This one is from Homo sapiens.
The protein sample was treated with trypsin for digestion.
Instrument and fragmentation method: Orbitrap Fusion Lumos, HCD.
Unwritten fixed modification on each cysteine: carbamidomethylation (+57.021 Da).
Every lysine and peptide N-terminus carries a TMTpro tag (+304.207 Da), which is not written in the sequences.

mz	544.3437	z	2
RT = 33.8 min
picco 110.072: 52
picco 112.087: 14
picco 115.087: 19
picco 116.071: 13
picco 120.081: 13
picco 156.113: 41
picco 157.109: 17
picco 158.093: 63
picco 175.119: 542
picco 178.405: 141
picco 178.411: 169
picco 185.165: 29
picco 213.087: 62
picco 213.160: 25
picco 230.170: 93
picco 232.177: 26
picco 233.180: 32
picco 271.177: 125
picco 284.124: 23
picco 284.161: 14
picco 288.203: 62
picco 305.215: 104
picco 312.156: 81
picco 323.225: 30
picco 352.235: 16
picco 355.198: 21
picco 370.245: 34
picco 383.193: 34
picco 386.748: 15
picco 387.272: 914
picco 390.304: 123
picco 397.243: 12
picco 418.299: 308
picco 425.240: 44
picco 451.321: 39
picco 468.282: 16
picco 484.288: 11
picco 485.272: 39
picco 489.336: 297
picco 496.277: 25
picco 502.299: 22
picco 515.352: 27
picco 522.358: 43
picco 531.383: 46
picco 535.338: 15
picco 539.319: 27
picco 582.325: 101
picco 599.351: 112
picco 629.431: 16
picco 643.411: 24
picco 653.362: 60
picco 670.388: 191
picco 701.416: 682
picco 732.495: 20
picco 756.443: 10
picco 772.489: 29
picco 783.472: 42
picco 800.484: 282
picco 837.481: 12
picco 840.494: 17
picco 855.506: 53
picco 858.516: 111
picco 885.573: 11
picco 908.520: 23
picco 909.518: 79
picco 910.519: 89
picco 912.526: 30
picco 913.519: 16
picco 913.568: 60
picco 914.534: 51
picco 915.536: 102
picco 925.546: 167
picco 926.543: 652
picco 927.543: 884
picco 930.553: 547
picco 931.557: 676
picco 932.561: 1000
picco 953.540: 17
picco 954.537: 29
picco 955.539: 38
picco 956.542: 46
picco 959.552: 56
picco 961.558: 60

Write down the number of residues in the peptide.
Residues: 7.

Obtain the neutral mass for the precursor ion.
1086.673 Da, obtained as 2 × (m/z − 1.00728).

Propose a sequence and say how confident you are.
IAPDVLR
Posterior probability: 99%

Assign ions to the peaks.
175.119: y1
288.203: y2
387.272: y3
502.299: y4
599.351: y5
670.388: y6
418.299: b1
489.336: b2
701.416: b4
800.484: b5
913.568: b6
157.109: y1-H2O
158.093: y1-NH3
271.177: y2-NH3
370.245: y3-NH3
484.288: y4-H2O
485.272: y4-NH3
582.325: y5-NH3
653.362: y6-NH3
390.304: a1
772.489: a5
885.573: a6
535.338: parent-H2O++
284.124: internal-APD
312.156: internal-PDV
383.193: internal-APDV
425.240: internal-PDVL
112.087: R-NH3 immonium
305.215: tag ion

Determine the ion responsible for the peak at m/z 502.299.
m/z 502.299 is y4: the last 4 residues (DVLR), charge 1+.

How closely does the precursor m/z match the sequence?
Error +0.6 ppm vs. calculated m/z 544.3434.

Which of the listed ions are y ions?
y1, y2, y3, y4, y5 and y6.

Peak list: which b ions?
b1, b2, b4, b5 and b6.